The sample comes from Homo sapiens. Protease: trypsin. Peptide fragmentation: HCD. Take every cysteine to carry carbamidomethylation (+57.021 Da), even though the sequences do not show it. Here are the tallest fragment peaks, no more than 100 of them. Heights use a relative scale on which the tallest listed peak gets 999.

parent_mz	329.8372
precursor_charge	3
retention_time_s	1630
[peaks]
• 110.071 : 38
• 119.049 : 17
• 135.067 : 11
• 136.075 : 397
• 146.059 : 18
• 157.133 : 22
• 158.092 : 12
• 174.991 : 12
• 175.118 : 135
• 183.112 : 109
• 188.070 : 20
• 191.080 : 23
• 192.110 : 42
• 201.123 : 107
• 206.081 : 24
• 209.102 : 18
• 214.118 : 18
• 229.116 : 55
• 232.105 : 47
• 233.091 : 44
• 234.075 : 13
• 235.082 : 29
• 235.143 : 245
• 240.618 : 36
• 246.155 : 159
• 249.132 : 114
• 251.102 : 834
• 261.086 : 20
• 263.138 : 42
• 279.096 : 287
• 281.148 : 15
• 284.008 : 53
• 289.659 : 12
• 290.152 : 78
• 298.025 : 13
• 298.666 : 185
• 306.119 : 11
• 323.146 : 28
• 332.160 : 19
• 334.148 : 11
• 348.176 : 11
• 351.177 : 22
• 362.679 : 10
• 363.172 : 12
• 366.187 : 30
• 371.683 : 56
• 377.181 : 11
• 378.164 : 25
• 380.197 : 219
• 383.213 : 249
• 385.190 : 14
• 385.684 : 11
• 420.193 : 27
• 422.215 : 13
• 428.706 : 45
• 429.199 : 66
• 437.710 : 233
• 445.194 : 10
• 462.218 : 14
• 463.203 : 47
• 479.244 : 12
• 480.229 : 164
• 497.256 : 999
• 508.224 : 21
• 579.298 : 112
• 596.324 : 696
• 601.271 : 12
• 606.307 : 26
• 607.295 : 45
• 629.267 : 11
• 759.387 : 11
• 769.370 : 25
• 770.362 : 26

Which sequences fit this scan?
LDYVNHAR, probability 99%

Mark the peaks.
y4 497.26, internal DY-28 251.10, y5 596.32, imm(Y) 136.08, internal DY 279.10, y3 383.21, internal YV-28 235.14, y7^2 437.71, y6^2 380.20, y5^2 298.67, y4-17 480.23, y2 246.16, y1 175.12, y4^2 249.13, y5-17 579.30, a2 201.12, y5-17^2 290.15, y7-17^2 429.20, b2 229.12, y7-18^2 428.71, y3^2 192.11, internal YV 263.14, imm(H) 110.07, y4-17^2 240.62, y3-17 366.19, internal NHA 323.15, internal DYV 378.16, internal VNH 351.18, internal VN 214.12, internal HA 209.10, internal VNHA 422.22, y4-18 479.24, y1-17 158.09, y6 759.39, internal YVN 377.18

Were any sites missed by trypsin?
There are none.